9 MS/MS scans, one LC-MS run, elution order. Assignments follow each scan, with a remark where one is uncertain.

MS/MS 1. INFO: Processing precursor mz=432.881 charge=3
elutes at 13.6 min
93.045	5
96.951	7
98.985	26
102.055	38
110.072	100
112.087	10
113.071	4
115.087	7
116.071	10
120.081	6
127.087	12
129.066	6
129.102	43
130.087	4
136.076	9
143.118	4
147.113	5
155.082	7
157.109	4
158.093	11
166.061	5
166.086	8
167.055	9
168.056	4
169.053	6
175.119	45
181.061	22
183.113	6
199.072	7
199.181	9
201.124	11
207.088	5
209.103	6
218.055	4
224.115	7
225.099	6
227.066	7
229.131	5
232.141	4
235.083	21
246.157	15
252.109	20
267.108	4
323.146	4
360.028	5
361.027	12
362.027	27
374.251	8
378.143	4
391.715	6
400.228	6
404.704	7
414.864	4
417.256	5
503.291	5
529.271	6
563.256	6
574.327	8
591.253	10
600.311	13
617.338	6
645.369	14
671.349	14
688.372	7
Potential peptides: not identified

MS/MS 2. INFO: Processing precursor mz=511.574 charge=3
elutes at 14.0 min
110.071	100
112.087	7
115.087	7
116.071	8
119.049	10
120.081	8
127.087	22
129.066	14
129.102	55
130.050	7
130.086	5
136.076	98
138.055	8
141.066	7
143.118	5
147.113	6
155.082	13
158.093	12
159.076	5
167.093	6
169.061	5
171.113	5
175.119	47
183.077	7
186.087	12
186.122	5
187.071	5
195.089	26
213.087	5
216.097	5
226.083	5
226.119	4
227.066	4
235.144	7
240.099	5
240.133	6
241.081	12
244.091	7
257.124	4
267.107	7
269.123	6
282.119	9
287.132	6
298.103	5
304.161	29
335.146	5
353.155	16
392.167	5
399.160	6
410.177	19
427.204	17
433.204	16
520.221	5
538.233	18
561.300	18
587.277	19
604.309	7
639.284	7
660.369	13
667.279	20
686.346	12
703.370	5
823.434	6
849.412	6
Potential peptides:
1) HGSAGQEYVK[+43.0058]EER (90%)
Annotation: 110.071 Imm-H | 112.087 Imm-R-NH3 | 129.066 int AG | 136.076 Imm-Y | 141.066 int SA-H2O | 158.093 y1-NH3 | 159.076 int SA | 167.093 a2 | 175.119 y1 | 186.087 int GQ | 195.089 b2 | 216.097 int GSA | 257.124 int AGQ | 282.119 b3 | 287.132 y2-NH3 | 304.161 y2 | 335.146 b4-H2O | 353.155 b4 | 392.167 b5-H2O | 410.177 b5 | 433.204 y3 | 520.221 b6-H2O | 538.233 b6 | 587.277 y4-NH3 | 604.309 y4 | 639.284 a7 | 667.279 b7 | 686.346 y5-NH3 | 703.370 y5 | 849.412 y6-NH3

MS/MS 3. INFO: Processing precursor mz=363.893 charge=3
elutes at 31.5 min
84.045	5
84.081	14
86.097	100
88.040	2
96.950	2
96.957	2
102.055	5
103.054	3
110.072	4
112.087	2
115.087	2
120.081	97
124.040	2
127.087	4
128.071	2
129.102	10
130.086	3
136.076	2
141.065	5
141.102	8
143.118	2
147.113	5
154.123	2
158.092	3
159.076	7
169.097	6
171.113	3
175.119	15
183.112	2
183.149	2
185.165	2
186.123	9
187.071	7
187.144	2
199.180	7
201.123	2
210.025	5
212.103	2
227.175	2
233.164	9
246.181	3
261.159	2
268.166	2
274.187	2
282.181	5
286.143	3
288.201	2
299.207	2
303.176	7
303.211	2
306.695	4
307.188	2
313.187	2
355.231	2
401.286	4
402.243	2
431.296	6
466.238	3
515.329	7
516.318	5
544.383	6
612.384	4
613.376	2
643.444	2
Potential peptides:
1) FLGEVLK[+57.0215]VK (75%)
Annotation: 84.045 Imm-E-H2O | 84.081 Imm-K-NH3 | 86.097 Imm-L/I | 102.055 Imm-E | 120.081 Imm-F | 129.102 y1-H2O | 130.086 y1-NH3 | 143.118 int LG-CO | 147.113 y1 | 159.076 int GE-CO | 171.113 int LG | 187.071 int GE | 233.164 a2 | 246.181 y2 | 261.159 b2 | 299.207 int LK[+57.0215] | 431.296 y3 | 544.383 y4 | 643.444 y5

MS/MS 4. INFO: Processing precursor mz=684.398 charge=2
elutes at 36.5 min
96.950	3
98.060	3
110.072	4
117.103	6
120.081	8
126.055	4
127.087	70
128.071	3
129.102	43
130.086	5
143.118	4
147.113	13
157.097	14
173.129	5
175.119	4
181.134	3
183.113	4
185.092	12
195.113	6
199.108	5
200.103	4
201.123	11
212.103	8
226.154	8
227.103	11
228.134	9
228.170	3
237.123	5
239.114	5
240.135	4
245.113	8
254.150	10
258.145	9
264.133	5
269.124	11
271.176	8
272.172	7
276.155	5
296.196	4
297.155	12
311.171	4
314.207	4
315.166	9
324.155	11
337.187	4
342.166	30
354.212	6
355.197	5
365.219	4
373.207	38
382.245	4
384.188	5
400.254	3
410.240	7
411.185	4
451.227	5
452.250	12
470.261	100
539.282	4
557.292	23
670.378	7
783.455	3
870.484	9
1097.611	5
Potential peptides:
1) [+43.0058]-VKGGLSIISPPEK (80%)
2) VK[+43.0058]GGLSIISPPEK (5%)
The doubt is over which residue is modified.
Annotation under the best match: 129.102 y1-H2O | 130.086 y1-NH3 | 147.113 y1 | 228.134 int GGL | 254.150 b2-NH3 | 258.145 y2-H2O | 271.176 b2 | 276.155 y2 | 296.196 int LSI-H2O | 311.171 b3-NH3 | 314.207 int LSI | 315.166 int GGLS | 324.155 int PPE | 355.197 y3-H2O | 373.207 y3 | 411.185 int SPPE | 452.250 y4-H2O | 470.261 y4 | 539.282 y5-H2O | 557.292 y5 | 670.378 y6 | 783.455 y7 | 870.484 y8 | 1097.611 y11

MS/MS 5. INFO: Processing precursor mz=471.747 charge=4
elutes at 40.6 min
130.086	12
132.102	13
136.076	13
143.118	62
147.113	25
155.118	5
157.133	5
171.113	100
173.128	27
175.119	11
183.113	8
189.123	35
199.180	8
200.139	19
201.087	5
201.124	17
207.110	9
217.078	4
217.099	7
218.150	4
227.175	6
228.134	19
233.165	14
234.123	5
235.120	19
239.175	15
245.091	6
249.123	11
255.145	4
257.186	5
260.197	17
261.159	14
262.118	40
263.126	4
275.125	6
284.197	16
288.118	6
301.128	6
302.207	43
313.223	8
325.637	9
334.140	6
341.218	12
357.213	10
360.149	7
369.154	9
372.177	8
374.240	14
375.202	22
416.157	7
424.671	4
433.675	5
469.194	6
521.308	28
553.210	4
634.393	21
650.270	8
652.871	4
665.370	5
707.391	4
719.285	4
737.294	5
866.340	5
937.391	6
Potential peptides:
1) LSPHHYDSEAILFNIK (90%)
Annotation: 130.086 y1-NH3 | 136.076 Imm-Y | 147.113 y1 | 173.128 a2 | 183.113 b2-H2O | 201.124 b2 | 260.197 y2 | 261.159 y4^2 | 288.118 int SEA | 357.213 y3-NH3 | 372.177 int PHH | 374.240 y3 | 375.202 int LFN | 416.157 int HYD | 521.308 y4 | 634.393 y5 | 650.270 int PHHYD

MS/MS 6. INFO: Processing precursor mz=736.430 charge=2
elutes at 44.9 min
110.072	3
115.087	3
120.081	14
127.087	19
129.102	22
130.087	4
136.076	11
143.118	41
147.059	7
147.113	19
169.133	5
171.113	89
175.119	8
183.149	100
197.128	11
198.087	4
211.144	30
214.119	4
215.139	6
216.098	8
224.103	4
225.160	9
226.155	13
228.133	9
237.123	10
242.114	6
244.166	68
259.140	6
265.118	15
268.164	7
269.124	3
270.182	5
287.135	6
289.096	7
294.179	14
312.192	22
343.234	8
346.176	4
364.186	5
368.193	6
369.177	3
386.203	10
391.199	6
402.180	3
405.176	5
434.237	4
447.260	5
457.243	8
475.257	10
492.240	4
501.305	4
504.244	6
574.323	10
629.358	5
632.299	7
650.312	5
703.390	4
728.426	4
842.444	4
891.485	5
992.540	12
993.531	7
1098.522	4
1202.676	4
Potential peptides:
1) VAVPITYVQSAVPK (99%)
Annotation: 129.102 y1-H2O | 130.087 y1-NH3 | 136.076 Imm-Y | 143.118 a2 | 147.113 y1 | 171.113 b2 | 226.155 y2-H2O | 244.166 y2 | 268.164 int AVP | 269.124 int QSA-H2O | 270.182 b3 | 287.135 int QSA | 294.179 int PIT-H2O | 312.192 int PIT | 343.234 y3 | 346.176 int TYV-H2O | 364.186 int TYV | 386.203 int VQSA | 391.199 int YVQ | 475.257 int PITY | 501.305 y5 | 574.323 int PITYV | 629.358 y6 | 728.426 y7 | 891.485 y8 | 992.540 y9 | 1202.676 y11

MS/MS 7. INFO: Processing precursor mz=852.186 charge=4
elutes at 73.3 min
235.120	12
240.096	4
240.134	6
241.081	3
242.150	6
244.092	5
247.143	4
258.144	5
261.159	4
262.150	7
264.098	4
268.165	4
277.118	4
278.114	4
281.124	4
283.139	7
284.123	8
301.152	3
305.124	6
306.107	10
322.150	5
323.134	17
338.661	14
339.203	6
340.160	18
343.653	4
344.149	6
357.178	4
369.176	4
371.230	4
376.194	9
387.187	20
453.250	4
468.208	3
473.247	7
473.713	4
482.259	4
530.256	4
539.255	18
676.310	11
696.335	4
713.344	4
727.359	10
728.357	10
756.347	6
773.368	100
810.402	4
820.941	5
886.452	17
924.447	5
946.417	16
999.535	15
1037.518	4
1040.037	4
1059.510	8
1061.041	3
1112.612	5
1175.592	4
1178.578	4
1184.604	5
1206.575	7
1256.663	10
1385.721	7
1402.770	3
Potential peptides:
1) YPQLQDLDILVSC[+57.0215]VEINKGALM[+15.9949]LPHYNSR picked at isotope +3 (45%)
2) YP[+15.9949]QLQDLDILVSC[+57.0215]VEINKGALMLPHYNSR picked at isotope +3 (40%)
The doubt is over which residue is modified.
Annotation under the best match: 242.150 int GAL | 262.150 y2 | 338.661 y5^2 | 339.203 int PQL | 357.178 int LQD | 376.194 y3 | 387.187 y6^2 | 539.255 y4 | 676.310 y5 | 756.347 y6-NH3 | 773.368 y6 | 886.452 y7 | 1385.721 b12

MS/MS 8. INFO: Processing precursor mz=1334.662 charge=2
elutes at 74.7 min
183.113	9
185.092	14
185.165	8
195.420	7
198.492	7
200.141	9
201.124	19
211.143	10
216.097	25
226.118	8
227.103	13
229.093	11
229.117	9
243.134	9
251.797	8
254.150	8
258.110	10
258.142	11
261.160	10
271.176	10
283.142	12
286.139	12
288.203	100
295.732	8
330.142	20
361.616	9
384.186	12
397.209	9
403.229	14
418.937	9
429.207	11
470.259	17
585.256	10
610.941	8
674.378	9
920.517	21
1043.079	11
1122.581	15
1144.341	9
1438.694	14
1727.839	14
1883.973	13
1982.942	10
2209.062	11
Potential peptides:
1) TNNVADAVLFLASNDSDFVTGLDLR picked at isotope +1 (85%)
Annotation: 183.113 int VT-H2O | 201.124 int VT | 216.097 b2 | 229.093 int NN | 229.117 int LD | 258.110 int ADA | 258.142 int VTG | 261.160 int LF | 271.176 y2-NH3 | 286.139 int VAD | 288.203 y2 | 330.142 b3 | 403.229 y3 | 429.207 b4 | 674.378 y6 | 920.517 y8 | 1122.581 y10 | 1438.694 y13

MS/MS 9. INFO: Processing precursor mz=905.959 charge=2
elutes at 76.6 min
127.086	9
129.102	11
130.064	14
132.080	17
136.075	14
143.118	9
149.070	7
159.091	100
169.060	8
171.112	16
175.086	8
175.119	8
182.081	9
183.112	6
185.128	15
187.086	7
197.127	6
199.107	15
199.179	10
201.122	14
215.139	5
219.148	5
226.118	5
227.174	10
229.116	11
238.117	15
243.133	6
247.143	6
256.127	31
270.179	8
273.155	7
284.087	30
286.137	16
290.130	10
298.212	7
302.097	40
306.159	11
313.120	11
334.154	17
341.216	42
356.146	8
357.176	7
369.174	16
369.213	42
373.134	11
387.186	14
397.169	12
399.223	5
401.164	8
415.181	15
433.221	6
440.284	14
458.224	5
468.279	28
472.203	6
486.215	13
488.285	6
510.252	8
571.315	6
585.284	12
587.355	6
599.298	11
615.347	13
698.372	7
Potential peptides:
1) EGDIIAVPTGIVFWMY (75%)
Annotation: 136.075 Imm-Y | 159.091 Imm-W | 169.060 b2-H2O | 182.081 y1 | 238.117 int PTG-H2O | 256.127 int PTG | 270.179 int GIV | 284.087 b3-H2O | 286.137 int GDI | 298.212 int IIA | 302.097 b3 | 313.120 y2 | 369.213 int AVPT | 387.186 a4 | 397.169 b4-H2O | 399.223 int GDII | 415.181 b4 | 433.221 int VFW | 468.279 int PTGIV | 510.252 b5-H2O | 599.298 b6 | 615.347 int PTGIVF | 698.372 b7

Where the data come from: Enzyme: trypsin. For these spectra the fragmentation method was HCD.